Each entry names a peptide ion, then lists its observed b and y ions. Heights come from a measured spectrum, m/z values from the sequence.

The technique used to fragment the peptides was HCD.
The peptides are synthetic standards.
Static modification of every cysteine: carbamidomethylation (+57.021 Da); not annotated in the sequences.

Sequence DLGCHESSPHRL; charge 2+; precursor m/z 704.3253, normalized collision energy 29
229.118/900 <b2>,
288.203/1000 <y2>,
481.744/2800 <y8 2+>,
522.315/3999 <y4>,
561.759/1899 <y9 2+>,
583.229/800 <b5>,
590.270/7699 <y10 2+>,
609.347/1500 <y5>,
638.778/4599 <b11 2+>,
646.812/9999 <y11 2+>,
696.379/3501 <y6>,
712.272/2500 <b6>,
799.304/1200 <b7>,
825.421/3601 <y7>,
886.336/1300 <b8>,
962.480/2800 <y8>,
1120.448/900 <b10>

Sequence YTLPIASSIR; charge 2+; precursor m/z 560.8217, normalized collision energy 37
265.118/800 <b2>,
372.224/600 <y7 2+>,
428.766/1100 <y8 2+>,
462.267/200 <y4>,
533.304/1000 <y5>,
646.388/9999 <y6>,
743.441/2700 <y7>,
856.525/5400 <y8>,
957.573/200 <y9>

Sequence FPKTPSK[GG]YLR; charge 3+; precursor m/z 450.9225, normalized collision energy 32
175.119/3200 <y1>,
245.128/800 <b2>,
288.203/2900 <y2>,
347.206/300 <y4 2+>,
373.223/800 <b3>,
390.722/200 <y5 2+>,
439.248/4199 <y6 2+>,
450.751/200 <b7 2+>,
451.266/7997 <y3>,
474.271/1700 <b4>,
489.772/1800 <y7 2+>,
553.819/2500 <y8 2+>,
571.324/200 <b5>,
602.346/4699 <y9 2+>,
693.404/1300 <y4>,
780.436/1500 <y5>,
877.489/9999 <y6>,
978.537/5497 <y7>,
1106.632/600 <y8>